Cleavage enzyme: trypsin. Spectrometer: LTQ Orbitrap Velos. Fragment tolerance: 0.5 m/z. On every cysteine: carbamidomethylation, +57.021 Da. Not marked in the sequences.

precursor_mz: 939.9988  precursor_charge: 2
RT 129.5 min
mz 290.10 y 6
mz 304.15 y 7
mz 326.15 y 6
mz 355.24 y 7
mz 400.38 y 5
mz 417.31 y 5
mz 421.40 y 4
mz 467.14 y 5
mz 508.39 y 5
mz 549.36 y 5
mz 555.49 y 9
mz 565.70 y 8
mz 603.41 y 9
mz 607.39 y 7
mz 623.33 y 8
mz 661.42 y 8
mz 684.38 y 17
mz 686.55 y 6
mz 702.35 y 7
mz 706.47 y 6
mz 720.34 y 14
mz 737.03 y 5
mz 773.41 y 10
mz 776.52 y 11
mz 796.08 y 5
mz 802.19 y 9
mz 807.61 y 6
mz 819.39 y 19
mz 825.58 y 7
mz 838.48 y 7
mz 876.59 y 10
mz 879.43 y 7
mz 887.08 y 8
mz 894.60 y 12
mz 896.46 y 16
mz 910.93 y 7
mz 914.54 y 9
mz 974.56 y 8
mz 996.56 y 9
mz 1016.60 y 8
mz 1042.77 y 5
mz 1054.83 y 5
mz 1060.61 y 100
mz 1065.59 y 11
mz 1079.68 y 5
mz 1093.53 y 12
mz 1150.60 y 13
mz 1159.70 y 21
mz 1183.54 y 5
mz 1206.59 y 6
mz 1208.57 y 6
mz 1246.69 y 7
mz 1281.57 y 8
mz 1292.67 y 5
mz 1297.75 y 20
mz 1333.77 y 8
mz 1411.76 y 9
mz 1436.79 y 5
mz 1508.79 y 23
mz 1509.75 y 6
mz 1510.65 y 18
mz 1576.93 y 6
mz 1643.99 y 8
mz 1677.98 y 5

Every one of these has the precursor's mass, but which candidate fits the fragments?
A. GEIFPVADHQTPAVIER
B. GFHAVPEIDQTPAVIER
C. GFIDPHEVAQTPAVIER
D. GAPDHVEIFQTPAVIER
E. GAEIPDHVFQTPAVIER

E.

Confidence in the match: firm, 99%
Peaks accounted for: 304.15 y2+ | 400.38 y3-NH3+ | 417.31 y3+ | 684.38 y6+ | 702.35 b7-H2O+ | 706.47 y12++ | 720.34 b7+ | 819.39 b8+ | 896.46 y8-NH3+ | 1060.61 y9+ | 1159.70 y10+ | 1292.67 b12+ | 1411.76 y12+ | 1508.79 y13+ | 1509.75 y13+ isotope